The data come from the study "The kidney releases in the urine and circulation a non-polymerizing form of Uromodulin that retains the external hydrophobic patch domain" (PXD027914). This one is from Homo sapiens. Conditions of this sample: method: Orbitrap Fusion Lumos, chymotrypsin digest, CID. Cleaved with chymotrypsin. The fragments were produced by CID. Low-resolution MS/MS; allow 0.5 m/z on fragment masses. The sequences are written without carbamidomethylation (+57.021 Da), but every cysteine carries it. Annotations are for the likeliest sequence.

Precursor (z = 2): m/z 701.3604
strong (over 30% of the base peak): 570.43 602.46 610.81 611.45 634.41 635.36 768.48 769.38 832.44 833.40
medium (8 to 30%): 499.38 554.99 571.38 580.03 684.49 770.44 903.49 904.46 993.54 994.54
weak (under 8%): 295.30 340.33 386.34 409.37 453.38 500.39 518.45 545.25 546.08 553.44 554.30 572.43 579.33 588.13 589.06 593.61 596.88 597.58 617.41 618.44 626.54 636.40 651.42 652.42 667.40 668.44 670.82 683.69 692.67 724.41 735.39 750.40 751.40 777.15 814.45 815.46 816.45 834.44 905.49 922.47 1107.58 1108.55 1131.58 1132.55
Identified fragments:
mz,ion
295.30,y2+ +LY
634.41,y6+
735.39,y7+ +T
832.44,y8+ +P
903.49,y9+ +A
1131.58,y11+ +DL
386.34,b3+ +NRD
499.38,b4+ +L
570.43,b5+ +A
667.40,b6+ +P
768.48,b7+ +T
922.47,b9+ +PG
993.54,b10+ +A
1107.58,b11+ +N
610.81,b12++ +L
617.41,y6-NH3+
814.45,y8-H2O+
815.46,y8-NH3+
553.44,b5-NH3+
750.40,b7-H2O+
500.39,b4+ iso1
571.38,b5+ iso1
618.44,y6-NH3+ iso1
635.36,y6+ iso1
668.44,b6+ iso1
769.38,b7+ iso1
816.45,y8-NH3+ iso1
833.40,y8+ iso1
Putative peptide: NRDLAPTPGANLY (confidence 99%)
Modifications: none; Formula: C61H96N18O20; Calculated monoisotopic mass: 1400.7048 Da; Mass error: +1.0 ppm; Cleavages seen: 10 of 12; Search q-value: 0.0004; From protein: Lysosomal alpha-glucosidase (GAA, P10253); Location: 280-292; Species: Homo sapiens; Neutral mass: 1400.706 Da